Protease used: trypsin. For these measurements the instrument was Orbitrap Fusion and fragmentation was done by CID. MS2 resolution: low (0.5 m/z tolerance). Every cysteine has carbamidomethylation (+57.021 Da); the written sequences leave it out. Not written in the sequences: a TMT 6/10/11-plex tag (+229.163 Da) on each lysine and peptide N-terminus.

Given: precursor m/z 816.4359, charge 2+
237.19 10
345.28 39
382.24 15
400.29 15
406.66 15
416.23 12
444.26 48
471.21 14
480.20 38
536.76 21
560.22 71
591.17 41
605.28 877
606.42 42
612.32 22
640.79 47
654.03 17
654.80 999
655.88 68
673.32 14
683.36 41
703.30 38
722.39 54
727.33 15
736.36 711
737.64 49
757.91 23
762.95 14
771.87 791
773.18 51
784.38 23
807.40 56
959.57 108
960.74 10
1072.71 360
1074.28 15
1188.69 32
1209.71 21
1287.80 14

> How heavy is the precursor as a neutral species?
1630.857 Da, the result of (m/z minus 1.00728) times 2.

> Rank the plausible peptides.
DVPAAEFIHVYAA
Posterior probability: 99%

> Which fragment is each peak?
- 345.28: b1
- 444.26: b2
- 560.22: y5
- 605.28: b9(2+)
- 612.32: b4
- 654.80: b10(2+)
- 683.36: b5
- 736.36: b11(2+)
- 771.87: b12(2+)
- 807.40: parent-H2O(2+)
- 959.57: b7
- 960.74: b7 isotope
- 1072.71: b8
- 1188.69: y11
- 1209.71: b9

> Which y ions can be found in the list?
y5 and y11.

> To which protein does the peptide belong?
40S ribosomal protein S19-1 (PAPYR_9405, A0ABQ8UC38), residues 18 to 30.

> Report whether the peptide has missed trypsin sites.
No missed sites.

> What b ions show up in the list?
b1, b2, b4, b5, b7, b8, b9, b10, b11 and b12.